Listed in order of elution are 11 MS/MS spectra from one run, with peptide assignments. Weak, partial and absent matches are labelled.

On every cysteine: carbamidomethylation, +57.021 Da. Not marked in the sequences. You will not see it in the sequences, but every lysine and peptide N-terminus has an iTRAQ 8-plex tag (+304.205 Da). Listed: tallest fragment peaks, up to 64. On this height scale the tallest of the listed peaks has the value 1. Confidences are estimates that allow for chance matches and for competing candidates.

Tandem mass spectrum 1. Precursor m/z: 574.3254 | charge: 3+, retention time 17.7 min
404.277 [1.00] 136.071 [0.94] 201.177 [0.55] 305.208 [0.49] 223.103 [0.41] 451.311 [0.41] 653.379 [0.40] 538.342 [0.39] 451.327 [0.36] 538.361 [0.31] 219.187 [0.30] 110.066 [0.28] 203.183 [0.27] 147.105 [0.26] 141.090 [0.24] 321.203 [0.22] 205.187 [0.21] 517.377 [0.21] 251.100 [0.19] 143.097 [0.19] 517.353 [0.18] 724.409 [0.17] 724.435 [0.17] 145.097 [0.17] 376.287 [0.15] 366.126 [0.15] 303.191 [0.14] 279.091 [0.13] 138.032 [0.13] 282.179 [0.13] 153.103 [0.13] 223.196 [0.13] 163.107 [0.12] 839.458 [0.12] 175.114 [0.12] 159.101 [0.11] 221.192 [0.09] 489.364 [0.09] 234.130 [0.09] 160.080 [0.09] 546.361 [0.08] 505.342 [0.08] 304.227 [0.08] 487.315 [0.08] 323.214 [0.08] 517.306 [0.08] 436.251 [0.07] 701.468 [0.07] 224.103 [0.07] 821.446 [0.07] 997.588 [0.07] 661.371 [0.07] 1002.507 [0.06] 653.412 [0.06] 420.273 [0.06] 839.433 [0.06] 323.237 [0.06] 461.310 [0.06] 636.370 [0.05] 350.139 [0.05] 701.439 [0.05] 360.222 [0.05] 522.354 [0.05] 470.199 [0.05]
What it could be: no confident match

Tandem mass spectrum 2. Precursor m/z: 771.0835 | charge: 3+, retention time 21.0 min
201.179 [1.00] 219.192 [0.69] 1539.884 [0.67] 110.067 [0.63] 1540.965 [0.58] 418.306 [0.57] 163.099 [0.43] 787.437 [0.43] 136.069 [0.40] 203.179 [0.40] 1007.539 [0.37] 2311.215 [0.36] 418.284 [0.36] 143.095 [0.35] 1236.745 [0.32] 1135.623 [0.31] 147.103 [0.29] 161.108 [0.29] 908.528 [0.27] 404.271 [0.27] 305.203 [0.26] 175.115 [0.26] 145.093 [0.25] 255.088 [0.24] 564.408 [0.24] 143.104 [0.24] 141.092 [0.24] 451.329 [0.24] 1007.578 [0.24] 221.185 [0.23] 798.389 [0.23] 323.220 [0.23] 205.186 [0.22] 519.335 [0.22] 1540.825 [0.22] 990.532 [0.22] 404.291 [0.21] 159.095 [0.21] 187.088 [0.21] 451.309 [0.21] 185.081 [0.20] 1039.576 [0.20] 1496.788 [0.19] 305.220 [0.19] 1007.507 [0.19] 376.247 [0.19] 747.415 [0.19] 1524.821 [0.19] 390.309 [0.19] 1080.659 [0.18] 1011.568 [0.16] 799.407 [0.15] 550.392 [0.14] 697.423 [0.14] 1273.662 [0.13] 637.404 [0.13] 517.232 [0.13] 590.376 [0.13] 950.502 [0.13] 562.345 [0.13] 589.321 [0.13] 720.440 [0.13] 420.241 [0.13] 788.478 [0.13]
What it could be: {"ITFQNMHQGYPTETLAR": "toss-up, 55%"}
Fragment assignments: a1 390.309, b2 519.335, y5 589.321, y7 787.437, b5 908.528, y8 950.502, y9 1007.507

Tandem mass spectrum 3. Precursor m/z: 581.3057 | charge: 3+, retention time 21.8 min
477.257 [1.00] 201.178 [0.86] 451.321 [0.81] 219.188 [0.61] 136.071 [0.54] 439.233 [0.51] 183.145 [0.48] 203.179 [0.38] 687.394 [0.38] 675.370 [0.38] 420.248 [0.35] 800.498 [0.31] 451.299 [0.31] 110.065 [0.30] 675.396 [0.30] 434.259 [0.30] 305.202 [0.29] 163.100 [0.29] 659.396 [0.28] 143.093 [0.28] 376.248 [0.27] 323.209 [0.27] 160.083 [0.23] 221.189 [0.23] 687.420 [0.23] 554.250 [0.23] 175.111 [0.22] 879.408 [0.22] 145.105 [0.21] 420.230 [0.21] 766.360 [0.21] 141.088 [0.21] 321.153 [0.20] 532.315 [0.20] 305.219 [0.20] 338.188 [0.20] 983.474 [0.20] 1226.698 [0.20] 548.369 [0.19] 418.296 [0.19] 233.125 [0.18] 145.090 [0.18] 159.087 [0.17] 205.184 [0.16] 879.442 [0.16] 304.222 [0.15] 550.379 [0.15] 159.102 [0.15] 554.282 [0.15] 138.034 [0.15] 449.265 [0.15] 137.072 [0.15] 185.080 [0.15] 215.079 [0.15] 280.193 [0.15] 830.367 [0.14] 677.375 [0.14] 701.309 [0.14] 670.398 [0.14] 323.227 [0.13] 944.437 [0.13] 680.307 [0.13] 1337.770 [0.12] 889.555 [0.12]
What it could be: no reliable match

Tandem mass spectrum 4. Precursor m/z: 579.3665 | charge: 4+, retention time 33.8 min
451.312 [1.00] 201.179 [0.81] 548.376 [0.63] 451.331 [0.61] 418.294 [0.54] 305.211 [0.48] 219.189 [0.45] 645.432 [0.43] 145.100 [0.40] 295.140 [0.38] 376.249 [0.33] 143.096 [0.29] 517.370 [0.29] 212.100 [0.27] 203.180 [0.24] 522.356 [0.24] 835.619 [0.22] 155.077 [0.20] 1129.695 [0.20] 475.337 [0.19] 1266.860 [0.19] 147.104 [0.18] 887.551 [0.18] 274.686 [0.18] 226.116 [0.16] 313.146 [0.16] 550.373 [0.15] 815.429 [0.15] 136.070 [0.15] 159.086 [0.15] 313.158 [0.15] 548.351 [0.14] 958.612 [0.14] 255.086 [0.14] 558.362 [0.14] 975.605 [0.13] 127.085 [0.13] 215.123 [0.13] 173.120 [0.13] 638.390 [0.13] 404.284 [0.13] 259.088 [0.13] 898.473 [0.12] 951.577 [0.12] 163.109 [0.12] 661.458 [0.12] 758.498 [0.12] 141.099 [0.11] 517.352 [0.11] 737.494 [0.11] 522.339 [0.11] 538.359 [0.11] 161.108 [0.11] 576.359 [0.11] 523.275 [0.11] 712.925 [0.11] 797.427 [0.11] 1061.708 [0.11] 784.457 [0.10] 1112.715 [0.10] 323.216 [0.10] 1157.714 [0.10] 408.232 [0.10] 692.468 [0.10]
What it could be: {"VLQILNNEAAPISVPK": "long shot, 35%"}
Fragment assignments: y2 2+ 274.686, b1 404.284, y1 451.312, b2 517.370, y2 548.376, b3 645.432, b4 758.498, prec 2+ 1157.714

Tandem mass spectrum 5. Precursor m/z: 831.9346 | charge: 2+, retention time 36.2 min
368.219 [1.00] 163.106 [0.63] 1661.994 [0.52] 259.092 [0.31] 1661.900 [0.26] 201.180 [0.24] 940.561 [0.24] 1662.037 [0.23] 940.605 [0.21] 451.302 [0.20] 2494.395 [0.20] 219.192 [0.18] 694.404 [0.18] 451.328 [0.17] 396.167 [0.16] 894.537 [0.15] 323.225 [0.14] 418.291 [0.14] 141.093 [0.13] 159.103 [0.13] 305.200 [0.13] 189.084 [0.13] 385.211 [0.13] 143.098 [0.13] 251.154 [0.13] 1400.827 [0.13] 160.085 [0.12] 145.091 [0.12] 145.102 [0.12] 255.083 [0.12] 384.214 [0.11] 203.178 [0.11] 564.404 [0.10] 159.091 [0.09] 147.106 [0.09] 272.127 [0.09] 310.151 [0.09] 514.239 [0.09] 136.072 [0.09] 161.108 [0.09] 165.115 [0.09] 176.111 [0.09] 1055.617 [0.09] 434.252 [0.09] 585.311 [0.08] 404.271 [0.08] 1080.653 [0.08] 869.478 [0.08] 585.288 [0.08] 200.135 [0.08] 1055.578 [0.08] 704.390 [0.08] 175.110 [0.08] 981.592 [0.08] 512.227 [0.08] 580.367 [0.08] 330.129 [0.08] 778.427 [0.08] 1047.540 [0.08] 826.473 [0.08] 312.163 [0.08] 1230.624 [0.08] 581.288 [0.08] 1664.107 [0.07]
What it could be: no peptide assigned

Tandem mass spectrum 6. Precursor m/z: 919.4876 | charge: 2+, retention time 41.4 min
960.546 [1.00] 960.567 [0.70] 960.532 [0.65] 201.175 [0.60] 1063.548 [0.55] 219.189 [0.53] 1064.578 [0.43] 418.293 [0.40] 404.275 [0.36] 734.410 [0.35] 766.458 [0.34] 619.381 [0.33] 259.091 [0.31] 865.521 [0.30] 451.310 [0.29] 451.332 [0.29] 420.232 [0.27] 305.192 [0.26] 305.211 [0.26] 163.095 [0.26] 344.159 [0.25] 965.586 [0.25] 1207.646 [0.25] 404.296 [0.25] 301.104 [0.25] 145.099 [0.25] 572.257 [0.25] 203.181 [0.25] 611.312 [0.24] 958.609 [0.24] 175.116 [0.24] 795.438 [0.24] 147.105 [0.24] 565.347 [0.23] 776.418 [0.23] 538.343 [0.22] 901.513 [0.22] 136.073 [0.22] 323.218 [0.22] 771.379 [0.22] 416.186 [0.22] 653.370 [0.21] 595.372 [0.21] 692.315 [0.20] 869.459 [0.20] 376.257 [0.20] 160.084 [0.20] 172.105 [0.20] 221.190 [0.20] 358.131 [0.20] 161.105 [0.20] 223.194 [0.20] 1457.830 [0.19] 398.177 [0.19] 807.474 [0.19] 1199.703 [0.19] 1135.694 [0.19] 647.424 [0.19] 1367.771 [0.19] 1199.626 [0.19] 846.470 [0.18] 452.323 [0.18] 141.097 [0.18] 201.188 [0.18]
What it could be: unknown

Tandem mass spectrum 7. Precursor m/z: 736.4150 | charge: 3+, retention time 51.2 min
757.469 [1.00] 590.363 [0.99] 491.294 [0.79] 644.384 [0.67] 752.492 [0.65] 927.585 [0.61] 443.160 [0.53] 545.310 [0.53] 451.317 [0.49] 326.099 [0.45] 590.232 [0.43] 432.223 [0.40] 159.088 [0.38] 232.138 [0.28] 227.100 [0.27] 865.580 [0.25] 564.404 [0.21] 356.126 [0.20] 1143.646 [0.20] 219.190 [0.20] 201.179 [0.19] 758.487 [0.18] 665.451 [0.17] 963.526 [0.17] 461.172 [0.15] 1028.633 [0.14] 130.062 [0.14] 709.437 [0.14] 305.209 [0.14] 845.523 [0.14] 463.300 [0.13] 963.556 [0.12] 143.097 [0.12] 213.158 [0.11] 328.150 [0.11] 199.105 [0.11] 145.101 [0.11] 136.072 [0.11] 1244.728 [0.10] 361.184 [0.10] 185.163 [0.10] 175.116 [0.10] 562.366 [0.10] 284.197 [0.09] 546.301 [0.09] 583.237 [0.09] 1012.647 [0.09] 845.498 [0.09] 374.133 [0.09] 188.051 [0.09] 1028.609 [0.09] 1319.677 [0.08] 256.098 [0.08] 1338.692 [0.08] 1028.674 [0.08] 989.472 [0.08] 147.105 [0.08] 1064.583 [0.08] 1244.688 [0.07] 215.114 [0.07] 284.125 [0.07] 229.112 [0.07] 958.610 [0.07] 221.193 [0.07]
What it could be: none found

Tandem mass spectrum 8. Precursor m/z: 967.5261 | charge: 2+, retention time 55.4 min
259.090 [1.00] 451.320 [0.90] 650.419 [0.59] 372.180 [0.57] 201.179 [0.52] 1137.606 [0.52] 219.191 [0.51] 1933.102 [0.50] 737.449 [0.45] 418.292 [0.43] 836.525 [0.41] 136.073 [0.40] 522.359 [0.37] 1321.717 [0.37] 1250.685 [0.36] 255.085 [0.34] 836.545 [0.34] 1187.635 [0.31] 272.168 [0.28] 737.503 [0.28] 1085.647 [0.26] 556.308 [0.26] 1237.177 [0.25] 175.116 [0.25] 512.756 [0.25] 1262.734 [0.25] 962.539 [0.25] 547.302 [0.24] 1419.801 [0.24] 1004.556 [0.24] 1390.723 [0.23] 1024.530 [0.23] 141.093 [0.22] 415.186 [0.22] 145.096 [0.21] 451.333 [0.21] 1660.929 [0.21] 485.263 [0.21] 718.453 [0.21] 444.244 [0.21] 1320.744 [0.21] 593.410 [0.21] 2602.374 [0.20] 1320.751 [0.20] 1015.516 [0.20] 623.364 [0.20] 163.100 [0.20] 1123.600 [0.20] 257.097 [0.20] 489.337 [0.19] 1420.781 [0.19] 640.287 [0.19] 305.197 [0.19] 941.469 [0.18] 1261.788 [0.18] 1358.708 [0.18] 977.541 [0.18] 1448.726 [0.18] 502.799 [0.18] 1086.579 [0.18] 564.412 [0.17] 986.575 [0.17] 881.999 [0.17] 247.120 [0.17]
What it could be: unidentified

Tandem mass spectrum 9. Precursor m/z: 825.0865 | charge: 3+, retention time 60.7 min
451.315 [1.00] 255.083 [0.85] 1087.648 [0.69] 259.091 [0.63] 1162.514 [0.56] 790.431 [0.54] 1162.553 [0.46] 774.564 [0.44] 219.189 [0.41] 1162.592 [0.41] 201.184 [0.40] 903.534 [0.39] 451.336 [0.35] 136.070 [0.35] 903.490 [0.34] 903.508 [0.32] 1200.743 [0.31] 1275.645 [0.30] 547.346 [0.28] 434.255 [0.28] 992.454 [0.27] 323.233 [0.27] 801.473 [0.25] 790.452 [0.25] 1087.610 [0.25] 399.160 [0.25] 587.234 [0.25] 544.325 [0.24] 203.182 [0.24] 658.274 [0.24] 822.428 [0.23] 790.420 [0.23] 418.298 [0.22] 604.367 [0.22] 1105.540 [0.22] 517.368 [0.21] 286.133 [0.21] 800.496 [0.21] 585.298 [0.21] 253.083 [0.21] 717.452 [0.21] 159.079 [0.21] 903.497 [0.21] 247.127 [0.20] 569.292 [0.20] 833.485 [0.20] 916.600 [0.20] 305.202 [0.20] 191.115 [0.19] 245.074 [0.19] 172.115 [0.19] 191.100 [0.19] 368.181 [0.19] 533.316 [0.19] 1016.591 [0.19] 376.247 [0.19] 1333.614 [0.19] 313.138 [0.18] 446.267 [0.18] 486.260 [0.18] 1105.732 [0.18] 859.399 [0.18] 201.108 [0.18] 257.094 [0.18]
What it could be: unidentified

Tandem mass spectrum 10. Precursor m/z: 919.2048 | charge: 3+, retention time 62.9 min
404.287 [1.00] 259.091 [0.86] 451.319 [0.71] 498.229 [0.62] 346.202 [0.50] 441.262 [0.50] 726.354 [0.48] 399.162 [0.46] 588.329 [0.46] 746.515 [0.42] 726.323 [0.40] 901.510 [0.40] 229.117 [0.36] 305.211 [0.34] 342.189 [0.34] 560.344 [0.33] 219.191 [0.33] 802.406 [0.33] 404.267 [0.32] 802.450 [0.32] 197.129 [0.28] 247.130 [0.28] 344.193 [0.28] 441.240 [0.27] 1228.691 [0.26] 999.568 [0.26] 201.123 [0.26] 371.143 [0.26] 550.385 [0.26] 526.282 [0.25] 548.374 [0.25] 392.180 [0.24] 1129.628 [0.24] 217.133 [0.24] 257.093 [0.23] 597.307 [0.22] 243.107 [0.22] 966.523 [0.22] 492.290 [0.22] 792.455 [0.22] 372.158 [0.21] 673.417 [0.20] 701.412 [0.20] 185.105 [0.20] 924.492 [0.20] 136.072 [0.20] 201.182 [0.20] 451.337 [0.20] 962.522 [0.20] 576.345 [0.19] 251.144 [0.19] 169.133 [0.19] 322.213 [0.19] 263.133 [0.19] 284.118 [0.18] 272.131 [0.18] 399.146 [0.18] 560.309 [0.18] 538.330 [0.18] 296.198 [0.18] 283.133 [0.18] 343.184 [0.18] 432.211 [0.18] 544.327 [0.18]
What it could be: {"EGTVM(ox)PIPDIRDKMPK": "long shot, 20%", "EGTVMPIPDIRDKM(ox)PK": "long shot, 5%"}
Fragment assignments (top candidate): intact tag 305.211, y1 451.319, y2 548.374

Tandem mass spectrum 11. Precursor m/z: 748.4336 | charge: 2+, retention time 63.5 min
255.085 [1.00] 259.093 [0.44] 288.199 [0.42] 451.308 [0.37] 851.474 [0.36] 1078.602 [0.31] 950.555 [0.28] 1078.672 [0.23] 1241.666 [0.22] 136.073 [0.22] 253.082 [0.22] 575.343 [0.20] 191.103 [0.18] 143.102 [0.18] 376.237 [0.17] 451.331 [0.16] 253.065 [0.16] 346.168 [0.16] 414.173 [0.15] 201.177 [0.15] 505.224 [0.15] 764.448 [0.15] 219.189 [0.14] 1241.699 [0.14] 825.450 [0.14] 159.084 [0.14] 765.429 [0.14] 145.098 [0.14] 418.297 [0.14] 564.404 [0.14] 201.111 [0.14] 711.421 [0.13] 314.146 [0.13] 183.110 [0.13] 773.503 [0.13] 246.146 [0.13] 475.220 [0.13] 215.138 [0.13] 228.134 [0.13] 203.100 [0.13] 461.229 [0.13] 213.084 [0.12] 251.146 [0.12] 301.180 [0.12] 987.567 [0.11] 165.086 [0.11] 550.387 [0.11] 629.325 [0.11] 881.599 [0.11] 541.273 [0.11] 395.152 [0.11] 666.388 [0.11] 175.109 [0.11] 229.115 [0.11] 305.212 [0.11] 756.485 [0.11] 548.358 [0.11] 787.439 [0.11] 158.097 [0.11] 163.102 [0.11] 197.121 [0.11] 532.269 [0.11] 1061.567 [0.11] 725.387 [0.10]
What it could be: unidentified

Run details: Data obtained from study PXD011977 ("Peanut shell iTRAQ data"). Biological source: Arachis hypogaea. Recorded for this sample: run type: fraction series; material: shell; extract: high-pH reversed-phase peptide fraction; itraq channels: mixed treatment conditions. Digested with trypsin. The mass spectrometer used for acquisition was TripleTOF 5600.